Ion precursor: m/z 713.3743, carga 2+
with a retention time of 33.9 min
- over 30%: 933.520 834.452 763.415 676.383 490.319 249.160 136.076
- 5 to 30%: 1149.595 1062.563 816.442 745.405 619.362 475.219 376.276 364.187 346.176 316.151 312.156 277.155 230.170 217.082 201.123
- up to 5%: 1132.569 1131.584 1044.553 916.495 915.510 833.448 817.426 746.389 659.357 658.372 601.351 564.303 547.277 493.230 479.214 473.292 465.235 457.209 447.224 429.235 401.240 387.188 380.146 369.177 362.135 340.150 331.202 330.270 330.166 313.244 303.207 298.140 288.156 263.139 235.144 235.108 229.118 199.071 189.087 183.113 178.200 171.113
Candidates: {"YLSEVASGENK[TMT6plex]": "99%"}
Mods: a TMT 6/10/11-plex tag on K11
Monoisotopic mass: 1424.7350 Da
Error: -0.7 ppm
Cleavages seen: 9 of 10
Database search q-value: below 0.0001
Protein match: 14-3-3 protein beta/alpha (Ywhab, Q9CQV8)
Location: 130-140
Taxon: Mus musculus
Precursor neutral mass: 1424.734 Da
Interpreted peaks: 834.452 (y6) | 763.415 (y5) | 676.383 (y4) | 249.160 (a2) | 136.076 (Y immonium) | 933.520 (y7) | 490.319 (y2) | 230.170 (whole tag) | 1149.595 (y9) | 217.082 (int(SE)) | 277.155 (b2) | 376.276 (y1) | 316.151 (int(SEV)) | 619.362 (y3) | 346.176 (b3-H2O) | 1062.563 (y8) | 364.187 (b3) | 816.442 (y6-H2O) | 475.219 (b4-H2O) | 312.156 (int(LSE-H2O)) | 745.405 (y5-H2O) | 201.123 (int(LS)) | 493.230 (b4) | 189.087 (int(SE-CO)) | 330.166 (int(LSE)) | 298.140 (int(SEV-H2O)) | 817.426 (y6-NH3) | 1131.584 (y9-H2O) | 746.389 (y5-NH3) | 387.188 (int(SEVA)) | 183.113 (int(LS-H2O)) | 473.292 (y2-NH3) | 601.351 (y3-H2O) | 915.510 (y7-H2O) | 199.071 (int(SE-H2O)) | 229.118 (int(EV)) | 465.235 (a4) | 659.357 (y4-NH3) | 1044.553 (y8-H2O) | 1132.569 (y9-NH3) | 171.113 (int(VA)) | 429.235 (int(LSEV)) | 658.372 (y4-H2O) | 916.495 (y7-NH3)

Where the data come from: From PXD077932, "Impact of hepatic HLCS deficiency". The analysed material came from Mus musculus. Digestion was done with trypsin. The spectra come from Orbitrap Fusion Lumos, and fragmentation was by HCD.